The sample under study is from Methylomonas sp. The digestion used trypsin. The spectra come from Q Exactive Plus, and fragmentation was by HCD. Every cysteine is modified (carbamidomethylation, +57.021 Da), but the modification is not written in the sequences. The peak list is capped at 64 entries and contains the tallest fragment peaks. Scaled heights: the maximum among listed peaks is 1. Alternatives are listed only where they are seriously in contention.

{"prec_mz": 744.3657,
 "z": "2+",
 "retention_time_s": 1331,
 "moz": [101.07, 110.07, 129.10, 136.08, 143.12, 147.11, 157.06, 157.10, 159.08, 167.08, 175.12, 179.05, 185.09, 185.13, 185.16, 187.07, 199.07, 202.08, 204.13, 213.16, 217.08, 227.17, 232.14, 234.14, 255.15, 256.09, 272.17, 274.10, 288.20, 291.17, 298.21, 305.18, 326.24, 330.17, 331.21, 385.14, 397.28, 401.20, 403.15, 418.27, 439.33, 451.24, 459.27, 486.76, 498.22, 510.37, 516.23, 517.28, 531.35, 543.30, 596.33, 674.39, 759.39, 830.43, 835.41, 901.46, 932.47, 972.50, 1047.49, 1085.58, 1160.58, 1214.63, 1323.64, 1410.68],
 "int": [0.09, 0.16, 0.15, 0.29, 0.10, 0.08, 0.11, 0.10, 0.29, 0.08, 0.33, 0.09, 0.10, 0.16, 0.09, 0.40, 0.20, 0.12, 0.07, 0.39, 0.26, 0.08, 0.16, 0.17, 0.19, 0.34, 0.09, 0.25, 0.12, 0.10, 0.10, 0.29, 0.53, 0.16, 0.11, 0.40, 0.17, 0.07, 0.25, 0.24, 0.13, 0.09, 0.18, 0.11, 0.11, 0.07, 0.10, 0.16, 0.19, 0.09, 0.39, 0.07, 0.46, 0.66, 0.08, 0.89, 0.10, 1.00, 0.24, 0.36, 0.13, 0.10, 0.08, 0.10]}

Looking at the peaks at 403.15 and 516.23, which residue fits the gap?
Taking the difference yields 113.08, in agreement with leucine or isoleucine (L/I), residue mass 113.08.

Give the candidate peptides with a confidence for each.
DASELAAAYHQVGR
Probability correct: 0.99
Next best: nothing close

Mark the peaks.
{"101.07": "imm(Q)", "110.07": "imm(H)", "129.10": "internal-VG-CO", "136.08": "imm(Y)", "157.10": "internal-VG", "159.08": "a2", "175.12": "y1", "185.13": "internal-LA", "187.07": "b2", "199.07": "internal-SE-H2O", "217.08": "internal-SE", "232.14": "y2", "256.09": "b3-H2O", "274.10": "b3", "330.17": "internal-SEL", "331.21": "y3", "385.14": "b4-H2O", "401.20": "internal-ASEL", "403.15": "b4", "451.24": "y8++", "459.27": "y4", "486.76": "y9++", "498.22": "b5-H2O", "516.23": "b5", "543.30": "y10++", "596.33": "y5", "759.39": "y6", "830.43": "y7", "901.46": "y8", "972.50": "y9", "1085.58": "y10", "1214.63": "y11"}

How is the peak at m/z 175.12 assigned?
m/z 175.12 is due to y1, that is, the last residue (R), charge 1+.

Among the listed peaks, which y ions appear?
y1, y2, y3, y4, y5, y6, y7, y8, y9, y10 and y11.

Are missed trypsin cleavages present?
None present.

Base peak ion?
m/z 972.50 is identified as y9, representing the last 9 residues (AAAYHQVGR), charge 1+.